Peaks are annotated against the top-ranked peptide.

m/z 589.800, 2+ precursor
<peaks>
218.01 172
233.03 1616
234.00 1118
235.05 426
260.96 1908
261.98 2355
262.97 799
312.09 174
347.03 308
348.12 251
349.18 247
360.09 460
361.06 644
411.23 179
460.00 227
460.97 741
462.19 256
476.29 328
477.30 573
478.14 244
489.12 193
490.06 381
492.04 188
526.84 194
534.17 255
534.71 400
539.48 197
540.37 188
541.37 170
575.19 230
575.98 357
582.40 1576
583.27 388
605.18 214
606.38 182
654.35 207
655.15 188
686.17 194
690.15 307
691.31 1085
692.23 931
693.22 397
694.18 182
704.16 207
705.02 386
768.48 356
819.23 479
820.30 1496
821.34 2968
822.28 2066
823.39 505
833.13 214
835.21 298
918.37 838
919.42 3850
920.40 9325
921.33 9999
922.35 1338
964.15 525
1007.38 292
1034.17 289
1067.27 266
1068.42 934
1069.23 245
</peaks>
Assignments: 218.01 is y2 +AK, 347.03 is y3 +E, 476.29 is y4 +E, 575.19 is y5 +V, 690.15 is y6 +D, 819.23 is y7 +E, 918.37 is y8 +V, 260.96 is b2 +IF, 360.09 is b3 +V, 233.03 is a2
Potential peptides:
  IFVEDVEEAK | 90%
Mods: none | Elemental formula: C53H83N11O19 | Matched intensity: 11% | Bonds covered: 7 of 9 | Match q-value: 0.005 | Protein match: Thermosome subunit alpha (thsA, Q9HN70) | Residues: 358-367 | Measured neutral mass: 1177.585 Da | Order not fixed by the main ion series: I1-F2, A9-K10

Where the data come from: Species in the dataset: Halobacterium salinarum and Homo sapiens. Experimental condition: strain: NRC-1; material: gas vesicle-depleted cell lysate; medium: complex Halobacterium medium with trace metals (CM+). Digestion was done with trypsin. Note that the data were acquired on LTQ Orbitrap with CID fragmentation. Fragment tolerance: 0.5 m/z.